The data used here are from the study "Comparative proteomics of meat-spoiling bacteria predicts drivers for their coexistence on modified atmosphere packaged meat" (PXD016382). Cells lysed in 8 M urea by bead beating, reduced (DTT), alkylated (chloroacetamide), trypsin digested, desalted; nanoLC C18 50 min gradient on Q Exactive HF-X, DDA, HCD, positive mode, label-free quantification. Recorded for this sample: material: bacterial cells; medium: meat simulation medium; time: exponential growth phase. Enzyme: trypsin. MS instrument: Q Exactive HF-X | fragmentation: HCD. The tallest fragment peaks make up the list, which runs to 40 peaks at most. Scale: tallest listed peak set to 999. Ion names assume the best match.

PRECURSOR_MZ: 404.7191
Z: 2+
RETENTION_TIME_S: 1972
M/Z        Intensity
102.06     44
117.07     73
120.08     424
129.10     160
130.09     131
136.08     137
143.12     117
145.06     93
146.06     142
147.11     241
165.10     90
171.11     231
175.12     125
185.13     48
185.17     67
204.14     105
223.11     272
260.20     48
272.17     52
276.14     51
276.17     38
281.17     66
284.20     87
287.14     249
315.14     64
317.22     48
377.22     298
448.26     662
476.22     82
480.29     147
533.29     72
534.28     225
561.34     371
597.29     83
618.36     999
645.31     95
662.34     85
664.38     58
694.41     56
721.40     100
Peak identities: y_1 (147.11), y_2 (260.20), y_5 (664.38), y_6 (721.40), b_2 (145.06), y_1-H2O (129.10), y_1-NH3 (130.09), a_2 (117.07), immonium E (102.06), immonium F (120.08)
Top candidate: SGEQFIK (prob. 99%)
Modified residues: none | Formula: C36H57N9O12 | Calculated monoisotopic mass: 807.4127 Da | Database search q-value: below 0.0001